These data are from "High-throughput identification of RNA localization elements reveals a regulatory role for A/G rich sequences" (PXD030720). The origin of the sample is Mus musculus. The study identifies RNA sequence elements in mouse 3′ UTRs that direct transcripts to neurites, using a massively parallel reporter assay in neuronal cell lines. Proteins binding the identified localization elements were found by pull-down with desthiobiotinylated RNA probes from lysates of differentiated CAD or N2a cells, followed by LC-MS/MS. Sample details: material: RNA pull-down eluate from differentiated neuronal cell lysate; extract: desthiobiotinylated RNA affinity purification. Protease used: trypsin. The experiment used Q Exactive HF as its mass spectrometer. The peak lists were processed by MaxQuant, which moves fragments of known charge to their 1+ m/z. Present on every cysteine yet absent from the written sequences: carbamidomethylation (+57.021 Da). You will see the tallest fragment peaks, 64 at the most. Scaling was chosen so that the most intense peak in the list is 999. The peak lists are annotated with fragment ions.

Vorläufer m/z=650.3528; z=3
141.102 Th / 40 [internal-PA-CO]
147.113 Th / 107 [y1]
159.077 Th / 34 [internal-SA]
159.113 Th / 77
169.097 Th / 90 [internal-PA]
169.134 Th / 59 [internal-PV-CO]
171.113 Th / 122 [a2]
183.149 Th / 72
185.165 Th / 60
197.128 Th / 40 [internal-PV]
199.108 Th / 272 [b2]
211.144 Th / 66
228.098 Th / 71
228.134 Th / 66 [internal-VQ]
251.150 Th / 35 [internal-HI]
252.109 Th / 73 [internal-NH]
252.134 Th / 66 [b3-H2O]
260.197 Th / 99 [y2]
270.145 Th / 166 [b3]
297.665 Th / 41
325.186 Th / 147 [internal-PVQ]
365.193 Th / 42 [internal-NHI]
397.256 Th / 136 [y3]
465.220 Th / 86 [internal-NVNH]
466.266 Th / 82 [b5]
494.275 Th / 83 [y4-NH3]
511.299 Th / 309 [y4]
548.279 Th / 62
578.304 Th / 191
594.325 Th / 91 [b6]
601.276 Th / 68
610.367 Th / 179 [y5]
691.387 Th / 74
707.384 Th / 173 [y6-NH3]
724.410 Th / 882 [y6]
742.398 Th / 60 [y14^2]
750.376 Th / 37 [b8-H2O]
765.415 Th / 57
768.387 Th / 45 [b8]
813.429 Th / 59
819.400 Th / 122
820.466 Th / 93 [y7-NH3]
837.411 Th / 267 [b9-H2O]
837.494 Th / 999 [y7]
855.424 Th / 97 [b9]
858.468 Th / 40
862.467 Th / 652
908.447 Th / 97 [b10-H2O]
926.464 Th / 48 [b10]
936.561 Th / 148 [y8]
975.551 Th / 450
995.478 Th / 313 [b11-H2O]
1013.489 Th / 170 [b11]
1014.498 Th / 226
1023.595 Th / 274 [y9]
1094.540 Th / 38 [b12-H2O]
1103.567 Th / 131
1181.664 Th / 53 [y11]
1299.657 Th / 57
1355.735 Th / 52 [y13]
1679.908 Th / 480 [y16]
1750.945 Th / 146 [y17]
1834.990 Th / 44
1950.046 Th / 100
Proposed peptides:
1. TPAPVQSSSASVLNVNHIK - 98%
Modifications: none; Chemical formula: C84H141N25O28; Theoretical neutral mass: 1948.0378 Da; Error: -0.6 ppm; Backbone bonds with an ion: 15 of 18; Protein match: Ankyrin repeat domain-containing protein 17 (Ankrd17, Q99NH0); Position in protein: 2186-2204; Precursor neutral mass: 1948.037 Da; Order taken from the database: T1-P2, P4-V5